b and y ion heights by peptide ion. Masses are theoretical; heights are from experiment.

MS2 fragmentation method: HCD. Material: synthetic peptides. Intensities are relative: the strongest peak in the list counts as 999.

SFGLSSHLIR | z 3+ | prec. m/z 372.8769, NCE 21
> 175.119, 20 y1
> 235.108, 80 b2
> 269.677, 30 y4(2+)
> 288.203, 20 y2
> 292.129, 10 b3
> 313.193, 30 y5(2+)
> 356.709, 160 y6(2+)
> 401.287, 40 y3
> 413.251, 60 y7(2+)
> 441.761, 999 y8(2+)
> 515.296, 80 y9(2+)
> 538.346, 30 y4
> 625.378, 40 y5
> 712.410, 110 y6

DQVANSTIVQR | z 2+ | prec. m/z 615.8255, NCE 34
> 175.119, 170 y1
> 244.093, 999 b2
> 303.178, 80 y2
> 343.161, 220 b3
> 402.246, 110 y3
> 414.198, 20 b4
> 515.330, 60 y4
> 703.410, 220 y6
> 817.453, 450 y7
> 888.490, 799 y8
> 987.558, 380 y9

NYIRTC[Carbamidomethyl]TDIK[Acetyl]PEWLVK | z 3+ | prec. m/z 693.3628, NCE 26
> 147.113, 60 y1
> 246.181, 30 y2
> 278.114, 90 b2
> 359.265, 20 y3
> 386.224, 170 y6(2+)
> 391.198, 40 b3
> 471.276, 150 y7(2+)
> 512.729, 50 b8(2+)
> 527.818, 50 y8(2+)
> 545.345, 50 y4
> 547.299, 30 b4
> 654.324, 40 b10(2+)
> 674.387, 30 y5
> 771.440, 999 y6
> 844.445, 180 y13(2+)
> 900.987, 340 y14(2+)
> 941.545, 230 y7
> 966.488, 40 b15(2+)
> 982.519, 40 y15(2+)
> 1024.452, 280 b8
> 1054.630, 40 y8
> 1137.536, 220 b9
> 1169.656, 30 y9
> 1307.641, 80 b10

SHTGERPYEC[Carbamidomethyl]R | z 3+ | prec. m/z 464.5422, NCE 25
> 175.119, 20 y1
> 225.098, 350 b2
> 326.146, 50 b3
> 334.659, 30 b6(2+)
> 335.150, 30 y2
> 362.658, 10 y5(2+)
> 440.708, 20 y6(2+)
> 529.239, 20 b9(2+)
> 533.740, 240 y8(2+)
> 584.264, 999 y9(2+)
> 652.794, 20 y10(2+)
> 724.308, 40 y5

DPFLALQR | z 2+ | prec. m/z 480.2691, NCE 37
> 175.119, 370 y1
> 213.087, 370 b2
> 303.178, 100 y2
> 360.155, 270 b3
> 416.262, 250 y3
> 422.756, 20 y7(2+)
> 473.239, 20 b4
> 487.299, 999 y4
> 544.277, 10 b5
> 600.383, 839 y5
> 747.451, 549 y6

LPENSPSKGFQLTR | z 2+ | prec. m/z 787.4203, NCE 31
> 175.119, 80 y1
> 211.144, 90 b2
> 276.167, 40 y2
> 340.187, 70 b3
> 389.251, 30 y3
> 454.230, 70 b4
> 517.309, 110 y4
> 541.262, 120 b5
> 560.809, 50 y10(2+)
> 617.831, 170 y11(2+)
> 664.378, 30 y5
> 682.352, 100 y12(2+)
> 721.399, 240 y6
> 730.878, 999 y13(2+)
> 849.494, 60 y7
> 853.441, 30 b8
> 936.526, 70 y8
> 1033.579, 559 y9
> 1120.611, 150 y10
> 1185.590, 10 b11
> 1234.654, 110 y11
> 1363.696, 90 y12
> 1460.749, 10 y13

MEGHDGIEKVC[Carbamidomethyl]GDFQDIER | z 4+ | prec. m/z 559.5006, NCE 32
> 175.119, 220 y1
> 209.126, 20 y3(2+)
> 261.090, 60 b2
> 304.162, 290 y2
> 330.669, 20 y5(2+)
> 417.246, 410 y3
> 455.171, 50 b4
> 476.868, 60 b13(3+)
> 499.224, 20 b9(2+)
> 532.273, 999 y4
> 548.758, 30 b10(2+)
> 570.198, 60 b5
> 627.219, 50 b6
> 628.774, 40 b11(2+)
> 639.964, 30 y16(3+)
> 657.284, 30 b12(2+)
> 658.971, 40 y17(3+)
> 660.331, 280 y5
> 683.825, 10 y11(2+)
> 701.985, 50 y18(3+)
> 714.798, 509 b13(2+)
> 740.303, 100 b7
> 748.346, 30 y12(2+)
> 788.332, 100 b14(2+)
> 807.400, 70 y6
> 833.399, 30 y14(2+)
> 852.361, 10 b15(2+)
> 869.346, 90 b8
> 890.912, 30 y15(2+)
> 909.875, 30 b16(2+)
> 979.448, 50 y8
> 997.441, 30 b9
> 1096.509, 30 b10
> 1139.479, 40 y9
> 1238.547, 20 y10

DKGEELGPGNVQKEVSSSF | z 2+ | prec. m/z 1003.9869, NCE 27
> 244.129, 110 b2
> 253.118, 220 y2
> 340.150, 100 y3
> 427.182, 150 y4
> 430.193, 220 b4
> 526.251, 190 y5
> 559.236, 370 b5
> 655.293, 140 y6
> 672.320, 569 b6
> 729.341, 500 b7
> 741.365, 470 b14(2+)
> 783.388, 240 y7
> 790.899, 999 b15(2+)
> 834.415, 729 b16(2+)
> 877.931, 779 b17(2+)
> 911.447, 300 y8
> 921.447, 879 b18(2+)
> 946.473, 549 y18(2+)
> 1010.515, 130 y9
> 1096.527, 310 b11
> 1224.585, 140 b12
> 1278.632, 270 y12
> 1335.654, 340 y13
> 1448.738, 170 y14

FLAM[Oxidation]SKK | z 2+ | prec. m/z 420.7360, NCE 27
> 147.113, 70 y1
> 261.160, 220 b2
> 275.208, 20 y2
> 290.660, 30 y5(2+)
> 332.197, 30 b3
> 347.202, 100 y6(2+)
> 362.240, 60 y3
> 509.275, 70 y4
> 580.312, 999 y5
> 693.396, 270 y6